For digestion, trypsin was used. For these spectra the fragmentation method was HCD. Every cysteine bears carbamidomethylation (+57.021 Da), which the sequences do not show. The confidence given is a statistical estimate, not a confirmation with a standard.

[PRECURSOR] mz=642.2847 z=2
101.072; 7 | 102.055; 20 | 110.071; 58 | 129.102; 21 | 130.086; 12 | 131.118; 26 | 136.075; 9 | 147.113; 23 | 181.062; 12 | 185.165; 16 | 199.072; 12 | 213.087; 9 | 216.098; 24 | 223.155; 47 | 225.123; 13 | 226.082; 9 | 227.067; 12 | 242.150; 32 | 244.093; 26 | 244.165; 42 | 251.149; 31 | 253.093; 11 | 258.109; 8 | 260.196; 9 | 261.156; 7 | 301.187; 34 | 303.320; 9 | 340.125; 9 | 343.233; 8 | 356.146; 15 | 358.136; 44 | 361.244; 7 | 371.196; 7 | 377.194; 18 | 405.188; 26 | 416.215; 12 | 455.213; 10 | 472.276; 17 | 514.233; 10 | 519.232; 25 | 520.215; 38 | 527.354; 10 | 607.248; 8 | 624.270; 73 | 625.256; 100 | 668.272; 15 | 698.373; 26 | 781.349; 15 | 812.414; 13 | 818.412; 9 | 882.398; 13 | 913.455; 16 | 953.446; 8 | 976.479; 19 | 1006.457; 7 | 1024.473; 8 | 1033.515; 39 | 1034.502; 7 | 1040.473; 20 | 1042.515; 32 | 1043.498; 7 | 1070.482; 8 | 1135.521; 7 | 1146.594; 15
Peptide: NESATINEM(+15.99)MK (50%); NESATINEMM(+15.99)K (35%)
The doubt is over which residue is modified.
Marked peaks for the first candidate:
101.072; 7 n/a | 102.055; 20 E immonium | 110.071; 58 n/a | 129.102; 21 y1-H2O | 130.086; 12 y1-NH3 | 131.118; 26 n/a | 136.075; 9 n/a | 147.113; 23 y1 | 181.062; 12 n/a | 185.165; 16 n/a | 199.072; 12 n/a | 213.087; 9 n/a | 216.098; 24 a2 | 223.155; 47 n/a | 225.123; 13 n/a | 226.082; 9 b2-H2O | 227.067; 12 b2-NH3 | 242.150; 32 n/a | 244.093; 26 b2 | 244.165; 42 n/a | 251.149; 31 n/a | 253.093; 11 n/a | 258.109; 8 n/a | 260.196; 9 n/a | 261.156; 7 n/a | 301.187; 34 n/a | 303.320; 9 n/a | 340.125; 9 n/a | 343.233; 8 n/a | 356.146; 15 n/a | 358.136; 44 n/a | 361.244; 7 n/a | 371.196; 7 n/a | 377.194; 18 n/a | 405.188; 26 n/a | 416.215; 12 n/a | 455.213; 10 n/a | 472.276; 17 n/a | 514.233; 10 n/a | 519.232; 25 n/a | 520.215; 38 n/a | 527.354; 10 n/a | 607.248; 8 n/a | 624.270; 73 n/a | 625.256; 100 n/a | 668.272; 15 y5 | 698.373; 26 n/a | 781.349; 15 y6 | 812.414; 13 n/a | 818.412; 9 y7-CH4SO | 882.398; 13 y7 | 913.455; 16 n/a | 953.446; 8 y8 | 976.479; 19 y9-CH4SO | 1006.457; 7 n/a | 1024.473; 8 n/a | 1033.515; 39 n/a | 1034.502; 7 n/a | 1040.473; 20 y9 | 1042.515; 32 n/a | 1043.498; 7 n/a | 1070.482; 8 n/a | 1135.521; 7 n/a | 1146.594; 15 n/a